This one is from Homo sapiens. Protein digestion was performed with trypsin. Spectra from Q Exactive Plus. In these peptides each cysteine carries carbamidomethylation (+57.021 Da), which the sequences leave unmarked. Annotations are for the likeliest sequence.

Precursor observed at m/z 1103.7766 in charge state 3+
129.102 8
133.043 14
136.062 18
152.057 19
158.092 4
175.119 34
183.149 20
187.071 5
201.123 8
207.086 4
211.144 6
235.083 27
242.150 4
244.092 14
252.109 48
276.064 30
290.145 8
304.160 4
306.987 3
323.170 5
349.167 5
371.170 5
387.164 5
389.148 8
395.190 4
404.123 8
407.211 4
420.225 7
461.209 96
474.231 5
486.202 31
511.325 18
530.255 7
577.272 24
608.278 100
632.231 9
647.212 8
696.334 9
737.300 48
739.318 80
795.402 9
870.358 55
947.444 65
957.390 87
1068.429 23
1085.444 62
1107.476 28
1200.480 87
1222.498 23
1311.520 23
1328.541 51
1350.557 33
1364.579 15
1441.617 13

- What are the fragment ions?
  175.119: y1+
290.145: y2+
461.209: y4+
608.278: y5+
739.318: y6+
870.358: y7+
957.390: y8+
1085.444: y9+
1200.480: y10+
1328.541: y11+
1441.617: y12+
252.109: b2+
577.272: b5+
737.300: b6+
947.444: b8+
1107.476: b9+
1222.498: b10+
1350.557: b11+
158.092: y1-NH3+
387.164: y3-NH3+
1068.429: y9-NH3+
235.083: b2-NH3+
183.149: internal PL-CO
187.071: internal GE
211.144: internal PL
242.150: internal LQ
244.092: internal DQ
276.064: internal DC
389.148: internal LDC
404.123: internal CDQ
486.202: internal PLDC
696.334: internal PLDCPI
133.043: imm(C(cam))

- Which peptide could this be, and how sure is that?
  NHPLDCPICDQGGECDLQDQSMMFGNDR (0.99)

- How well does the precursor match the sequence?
  With a calculated m/z of 1103.7756, the error comes to +0.9 ppm.